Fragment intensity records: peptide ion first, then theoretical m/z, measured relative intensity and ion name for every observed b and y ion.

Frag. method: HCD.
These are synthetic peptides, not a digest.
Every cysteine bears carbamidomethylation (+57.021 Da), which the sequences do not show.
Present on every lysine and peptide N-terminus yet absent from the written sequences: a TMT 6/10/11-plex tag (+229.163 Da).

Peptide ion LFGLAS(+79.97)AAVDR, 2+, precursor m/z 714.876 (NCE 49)
175.119 100.0 = y1 / 290.146 8.0 = y2 / 343.254 65.0 = b1 / 389.214 6.0 = y3
460.251 8.0 = y4 / 490.323 22.0 = b2 / 531.289 8.0 = y5 / 547.344 46.0 = b3
660.428 31.0 = b4 / 731.465 7.0 = b5

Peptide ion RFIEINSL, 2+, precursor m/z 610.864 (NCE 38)
132.102 17.0 = y1 / 219.134 33.0 = y2 / 333.177 4.0 = y3 / 386.271 9.0 = b1
388.237 100.0 = b4(2+) / 444.779 24.0 = b5(2+) / 501.800 89.0 = b6(2+) / 533.340 2.0 = b2
545.316 34.0 = b7(2+) / 646.424 5.0 = b3 / 775.466 47.0 = b4 / 888.550 15.0 = b5
1002.593 21.0 = b6 / 1089.625 4.0 = b7

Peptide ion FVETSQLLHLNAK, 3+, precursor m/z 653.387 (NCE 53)
224.160 4.0 = y2(2+) / 376.276 36.0 = y1 / 377.239 100.0 = b1 / 447.313 27.0 = y2
476.307 72.0 = b2 / 561.356 32.0 = y3 / 605.350 78.0 = b3 / 674.440 16.0 = y4
706.397 31.0 = b4 / 793.429 23.0 = b5 / 921.488 18.0 = b6 / 1034.572 3.0 = b7

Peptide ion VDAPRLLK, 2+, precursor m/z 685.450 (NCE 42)
329.239 23.0 = b1 / 376.276 42.0 = y1 / 379.776 2.0 = y4(2+) / 384.732 8.0 = b5(2+)
428.303 15.0 = y5(2+) / 441.274 2.0 = b6(2+) / 444.266 100.0 = b2 / 463.821 96.0 = y6(2+)
489.360 21.0 = y2 / 497.816 2.0 = b7(2+) / 515.303 30.0 = b3 / 521.335 3.0 = y7(2+)
602.444 22.0 = y3 / 612.355 2.0 = b4 / 855.598 8.0 = y5 / 881.541 3.0 = b6
926.635 35.0 = y6 / 994.625 4.0 = b7 / 1041.662 7.0 = y7

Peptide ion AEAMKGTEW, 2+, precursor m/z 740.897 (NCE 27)
301.207 9.0 = b1 / 430.250 15.0 = b2 / 495.296 21.0 = b5(2+) / 501.287 8.0 = b3
523.807 7.0 = b6(2+) / 574.331 19.0 = b7(2+) / 632.328 7.0 = b4 / 638.852 100.0 = b8(2+)
849.467 9.0 = y5 / 980.507 9.0 = y6 / 989.585 2.0 = b5 / 1051.544 16.0 = y7
1180.587 13.0 = y8

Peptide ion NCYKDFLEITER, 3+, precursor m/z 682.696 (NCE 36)
175.119 72.9 = y1 / 304.162 4.2 = y2 / 344.213 14.6 = b1 / 405.209 8.3 = y3
504.244 4.2 = b2 / 512.786 6.2 = b4(2+) / 518.293 25.0 = y4 / 570.300 89.6 = b5(2+)
643.834 31.2 = b6(2+) / 647.336 10.4 = y5 / 700.376 22.9 = b7(2+) / 760.420 8.3 = y6
764.897 100.0 = b8(2+) / 821.439 20.8 = b9(2+) / 851.937 12.5 = y11(2+) / 871.963 12.5 = b10(2+)
907.488 47.9 = y7 / 936.484 31.2 = b11(2+)

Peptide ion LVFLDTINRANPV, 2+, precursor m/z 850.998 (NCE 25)
215.139 49.0 = y2 / 329.182 9.0 = y3 / 343.254 74.0 = b1 / 400.219 1.0 = y4
442.323 78.0 = b2 / 556.320 4.0 = y5 / 589.391 28.0 = b3 / 651.393 17.0 = b9(2+)
670.363 10.0 = y6 / 686.911 9.0 = b10(2+) / 702.475 20.0 = b4 / 743.933 100.0 = b11(2+)
783.447 6.0 = y7 / 792.459 12.0 = b12(2+) / 817.502 83.0 = b5 / 884.495 78.0 = y8
918.550 6.0 = b6 / 999.522 17.0 = y9 / 1031.634 6.0 = b7 / 1112.606 12.0 = y10
1145.677 3.0 = b8 / 1259.674 24.0 = y11 / 1358.743 17.0 = y12 / 1372.815 2.0 = b10

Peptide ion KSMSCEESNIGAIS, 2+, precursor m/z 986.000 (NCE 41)
219.134 7.0 = y2 / 587.428 28.0 = b1 / 655.828 100.0 = b7(2+) / 674.460 9.0 = b2
699.344 54.0 = b8(2+) / 756.365 62.0 = b9(2+) / 790.394 8.0 = y8 / 805.501 8.0 = b3
812.907 3.0 = b10(2+) / 841.418 3.0 = b11(2+) / 892.533 7.0 = b4 / 1052.563 4.0 = b5
1181.606 8.0 = b6 / 1310.648 6.0 = b7 / 1397.681 2.0 = b8 / 1511.723 5.0 = b9

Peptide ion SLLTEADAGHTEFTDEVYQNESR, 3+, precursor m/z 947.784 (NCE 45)
175.119 58.0 = y1 / 262.151 42.0 = y2 / 317.202 93.0 = b1 / 391.194 8.0 = y3
430.286 98.0 = b2 / 505.237 10.0 = y4 / 543.370 95.0 = b3 / 633.295 4.0 = y5
644.418 51.0 = b4 / 663.349 4.0 = b11(2+) / 773.461 62.0 = b5 / 796.358 12.0 = y6
844.498 20.0 = b6 / 895.427 11.0 = y7 / 959.525 100.0 = b7 / 1024.469 23.0 = y8
1030.562 26.0 = b8 / 1087.583 31.0 = b9 / 1139.496 7.0 = y9 / 1240.544 6.0 = y10
1387.612 7.0 = y11

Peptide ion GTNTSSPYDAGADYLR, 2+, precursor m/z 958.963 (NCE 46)
175.119 100.0 = y1 / 287.192 38.0 = b1 / 288.203 14.0 = y2 / 388.239 22.0 = b2
451.266 76.0 = y3 / 502.282 38.0 = b3 / 566.293 4.0 = y4 / 603.330 25.0 = b4
637.330 2.0 = y5 / 690.362 21.0 = b5 / 694.352 5.0 = y6 / 765.389 39.0 = y7
777.394 22.0 = b6 / 880.416 3.0 = y8 / 1037.510 2.0 = b8 / 1043.479 2.0 = y9
1140.532 3.0 = y10 / 1152.537 4.0 = b9 / 1280.596 1.0 = b11

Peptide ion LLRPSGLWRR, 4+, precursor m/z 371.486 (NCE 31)
175.119 66.0 = y1 / 259.153 3.0 = y3(2+) / 291.168 15.0 = y7(3+) / 306.723 34.0 = b3(2+)
315.695 3.0 = y4(2+) / 331.220 4.0 = y2 / 343.254 51.0 = b1 / 344.206 9.0 = y5(2+)
380.896 13.0 = y9(3+) / 387.722 29.0 = y6(2+) / 398.766 7.0 = b5(2+) / 427.276 53.0 = b6(2+)
436.248 100.0 = y7(2+) / 436.942 16.0 = b9(3+) / 456.338 28.0 = b2 / 483.819 21.0 = b7(2+)
570.841 4.0 = y9(2+) / 576.858 8.0 = b8(2+) / 687.405 3.0 = y5 / 774.437 3.0 = y6
966.630 2.0 = b7

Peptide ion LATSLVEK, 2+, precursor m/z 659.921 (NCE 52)
343.254 100.0 = b1 / 376.276 42.0 = y1 / 414.291 61.0 = b2 / 505.318 22.0 = y2
515.339 50.0 = b3 / 602.371 45.0 = b4 / 604.387 9.0 = y3 / 715.455 12.0 = b5
717.471 4.0 = y4

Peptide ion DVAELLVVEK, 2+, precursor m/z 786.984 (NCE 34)
345.197 88.0 = b1 / 376.276 78.0 = y1 / 444.266 57.0 = b2 / 505.318 67.0 = y2
515.303 44.0 = b3 / 604.387 77.0 = y3 / 644.345 100.0 = b4 / 703.455 65.0 = y4
757.429 97.0 = b5 / 816.539 50.0 = y5 / 870.513 93.0 = b6 / 929.623 32.0 = y6
969.582 59.0 = b7 / 1058.666 18.0 = y7 / 1068.650 24.0 = b8 / 1129.703 25.0 = y8
1197.693 13.0 = b9 / 1228.771 12.0 = y9

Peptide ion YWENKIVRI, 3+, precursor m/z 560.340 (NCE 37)
132.102 4.0 = y1 / 288.203 6.0 = y2 / 387.271 7.0 = y3 / 393.234 26.0 = b1
429.310 4.0 = y5(2+) / 486.332 25.0 = y6(2+) / 500.355 5.0 = y4 / 550.853 9.0 = y7(2+)
579.313 15.0 = b2 / 590.332 100.0 = b5(2+) / 643.893 32.0 = y8(2+) / 646.874 65.0 = b6(2+)
696.408 45.0 = b7(2+) / 708.355 23.0 = b3 / 822.398 4.0 = b4 / 1100.699 3.0 = y7
1286.778 2.0 = y8